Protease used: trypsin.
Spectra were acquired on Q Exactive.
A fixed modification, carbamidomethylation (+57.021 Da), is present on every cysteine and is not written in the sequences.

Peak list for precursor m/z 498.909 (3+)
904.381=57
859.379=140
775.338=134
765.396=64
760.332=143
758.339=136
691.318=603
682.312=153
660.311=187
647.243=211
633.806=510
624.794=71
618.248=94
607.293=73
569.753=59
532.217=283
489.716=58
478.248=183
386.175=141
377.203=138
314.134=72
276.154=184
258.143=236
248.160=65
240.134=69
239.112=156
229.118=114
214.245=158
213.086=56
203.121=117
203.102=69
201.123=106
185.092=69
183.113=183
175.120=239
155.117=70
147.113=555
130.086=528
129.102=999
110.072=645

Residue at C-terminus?
K (lysine).

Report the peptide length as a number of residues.
It has 12 residues.

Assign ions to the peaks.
[(129.102, "y1-H2O"), (130.086, "y1-NH3"), (147.113, "y1"), (185.092, "internal TT-H2O"), (201.123, "a2"), (203.102, "internal TT"), (229.118, "b2"), (258.143, "y2-H2O"), (276.154, "y2"), (377.203, "y3"), (478.248, "y4"), (532.217, "internal DMRE"), (607.293, "y5"), (624.794, "y10-H2O^2"), (633.806, "y10^2"), (682.312, "y11-H2O^2"), (691.318, "y11^2"), (760.332, "b6")]

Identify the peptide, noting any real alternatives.
LDMREDKETTEK
Confidence: 0.99

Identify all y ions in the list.
y1, y2, y3, y4, y5, y10 and y11.

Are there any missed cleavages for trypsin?
Cleavage did not occur after R4 and K7; the total is 2.